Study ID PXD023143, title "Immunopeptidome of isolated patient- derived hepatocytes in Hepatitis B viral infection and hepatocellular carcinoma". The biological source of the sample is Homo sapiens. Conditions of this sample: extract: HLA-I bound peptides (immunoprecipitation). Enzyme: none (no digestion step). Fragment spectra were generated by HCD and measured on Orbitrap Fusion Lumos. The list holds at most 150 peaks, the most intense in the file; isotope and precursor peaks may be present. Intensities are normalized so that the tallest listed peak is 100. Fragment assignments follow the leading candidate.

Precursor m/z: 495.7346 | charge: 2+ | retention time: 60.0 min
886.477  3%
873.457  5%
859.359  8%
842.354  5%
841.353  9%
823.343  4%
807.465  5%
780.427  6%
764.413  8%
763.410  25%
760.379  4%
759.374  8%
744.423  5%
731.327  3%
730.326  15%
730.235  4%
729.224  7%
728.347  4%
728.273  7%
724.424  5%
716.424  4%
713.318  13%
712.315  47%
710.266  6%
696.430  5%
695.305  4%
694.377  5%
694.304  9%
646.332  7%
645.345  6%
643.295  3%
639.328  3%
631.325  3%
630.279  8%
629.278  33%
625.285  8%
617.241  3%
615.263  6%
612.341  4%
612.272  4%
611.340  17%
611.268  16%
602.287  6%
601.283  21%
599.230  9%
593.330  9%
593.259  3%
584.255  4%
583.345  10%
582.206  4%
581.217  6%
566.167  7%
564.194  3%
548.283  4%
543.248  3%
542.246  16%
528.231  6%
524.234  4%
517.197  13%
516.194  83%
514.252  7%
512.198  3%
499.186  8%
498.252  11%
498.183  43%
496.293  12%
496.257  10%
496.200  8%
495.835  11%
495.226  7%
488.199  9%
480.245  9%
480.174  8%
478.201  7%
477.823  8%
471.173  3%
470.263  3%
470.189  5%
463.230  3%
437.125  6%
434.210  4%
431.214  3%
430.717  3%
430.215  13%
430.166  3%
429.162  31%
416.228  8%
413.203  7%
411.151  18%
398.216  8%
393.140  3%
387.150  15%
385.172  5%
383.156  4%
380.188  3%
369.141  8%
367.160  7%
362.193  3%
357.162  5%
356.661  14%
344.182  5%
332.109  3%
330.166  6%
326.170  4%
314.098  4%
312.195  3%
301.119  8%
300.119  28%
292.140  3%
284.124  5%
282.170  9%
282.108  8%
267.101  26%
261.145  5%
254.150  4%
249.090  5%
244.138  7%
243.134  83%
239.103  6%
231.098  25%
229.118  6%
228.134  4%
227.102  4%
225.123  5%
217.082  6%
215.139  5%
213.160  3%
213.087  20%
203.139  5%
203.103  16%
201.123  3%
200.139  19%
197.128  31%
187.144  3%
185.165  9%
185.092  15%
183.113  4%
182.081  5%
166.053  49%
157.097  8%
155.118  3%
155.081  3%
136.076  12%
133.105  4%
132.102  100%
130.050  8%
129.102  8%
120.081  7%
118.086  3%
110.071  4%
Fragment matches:
y1 +L	132.102
y2 +E	261.145
y3 +T	362.193
b2 +SP	185.092
b3 +D	300.119
b4 +S	387.150
b5 +E	516.194
b6 +I	629.278
b7 +T	730.326
y2-H2O	243.134
y3-H2O	344.182
b3-H2O	282.108
b4-H2O	369.141
b5-H2O	498.183
b6-H2O	611.268
b7-H2O	712.315
b8-H2O	841.353
a2	157.097
a5	488.199
a6	601.283
internal IT-CO	187.144
internal IT-H2O	197.128
internal TE-CO	203.103
internal PD	213.087
internal IT	215.139
internal SE	217.082
internal TE	231.098
internal DSE-H2O	314.098
internal SEI	330.166
internal DSE	332.109
internal PDSE	429.162
internal SEIT	431.214
internal PDSEI	542.246
internal PDSEIT	643.295
y1+i	133.105
y2-H2O+i	244.138
b3+i	301.119
internal PDSE+i	430.166
b5-H2O+i	499.186
b5+i	517.197
internal PDSEI+i	543.248
a6+i	602.287
b6-H2O+i	612.272
b6+i	630.279
b7-H2O+i	713.318
b7+i	731.327
b8-H2O+i	842.354
Candidates, best first:
* SPDSEITEL (99%)
Modifications: none | Mass error: -0.7 ppm | Share of listed intensity explained: 53% | Backbone bonds with an ion: 7 of 8 | Protein: CTP synthase 1 (CTPS1, P17812) | Position in protein: 575-583 | Species: Homo sapiens